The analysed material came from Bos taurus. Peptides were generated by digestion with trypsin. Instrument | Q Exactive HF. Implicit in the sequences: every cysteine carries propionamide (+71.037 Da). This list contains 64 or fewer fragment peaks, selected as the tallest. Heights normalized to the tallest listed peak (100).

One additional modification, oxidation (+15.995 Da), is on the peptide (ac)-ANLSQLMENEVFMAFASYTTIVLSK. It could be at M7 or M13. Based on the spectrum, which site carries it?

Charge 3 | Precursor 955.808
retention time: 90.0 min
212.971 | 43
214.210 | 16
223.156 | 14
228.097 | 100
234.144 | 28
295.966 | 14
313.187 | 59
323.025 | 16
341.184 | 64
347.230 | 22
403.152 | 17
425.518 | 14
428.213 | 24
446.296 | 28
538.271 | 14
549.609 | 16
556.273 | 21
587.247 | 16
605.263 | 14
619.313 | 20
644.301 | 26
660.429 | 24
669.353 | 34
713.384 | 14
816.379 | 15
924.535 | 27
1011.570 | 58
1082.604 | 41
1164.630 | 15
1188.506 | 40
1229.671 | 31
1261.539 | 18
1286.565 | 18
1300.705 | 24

b7 at 816.379 and b10 at 1188.506 can be matched with the modification on M7, but not with it on M13. M7 carries the modification: (ac)-ANLSQLM(ox)ENEVFMAFASYTTIVLSK.

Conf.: 95%
Assignments: [(228.097, "b2"), (234.144, "y2"), (313.187, "a3"), (341.184, "b3"), (347.230, "y3"), (428.213, "b4"), (446.296, "y4"), (556.273, "b5"), (660.429, "y6"), (669.353, "b6"), (816.379, "b7"), (924.535, "y8"), (1011.570, "y9"), (1082.604, "y10"), (1188.506, "b10"), (1229.671, "y11"), (1300.705, "y12")]